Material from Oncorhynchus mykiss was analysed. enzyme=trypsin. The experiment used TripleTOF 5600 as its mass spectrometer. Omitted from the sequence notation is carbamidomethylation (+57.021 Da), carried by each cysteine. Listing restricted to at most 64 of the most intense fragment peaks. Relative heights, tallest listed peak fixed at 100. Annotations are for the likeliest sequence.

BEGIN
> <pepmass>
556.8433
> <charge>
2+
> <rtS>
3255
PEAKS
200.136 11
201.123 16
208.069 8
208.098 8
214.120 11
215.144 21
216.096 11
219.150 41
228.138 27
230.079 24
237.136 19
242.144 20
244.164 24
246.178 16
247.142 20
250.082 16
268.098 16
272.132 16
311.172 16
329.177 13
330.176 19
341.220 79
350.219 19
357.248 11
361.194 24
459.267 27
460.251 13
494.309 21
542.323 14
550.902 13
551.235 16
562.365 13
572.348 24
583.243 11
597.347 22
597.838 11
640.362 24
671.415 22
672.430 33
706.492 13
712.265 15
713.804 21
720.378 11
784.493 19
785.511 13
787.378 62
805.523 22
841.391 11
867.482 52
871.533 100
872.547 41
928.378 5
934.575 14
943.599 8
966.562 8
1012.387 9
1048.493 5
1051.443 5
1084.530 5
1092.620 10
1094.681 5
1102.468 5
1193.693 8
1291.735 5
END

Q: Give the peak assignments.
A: b2 at 242.144, y2-17 at 272.132, b3-18 at 311.172, b3 at 329.177, y4 at 459.267, y5 at 572.348, y6 at 671.415, y7 at 784.493, y8 at 871.533

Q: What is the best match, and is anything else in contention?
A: IQSIVLGLNR
How sure: almost certain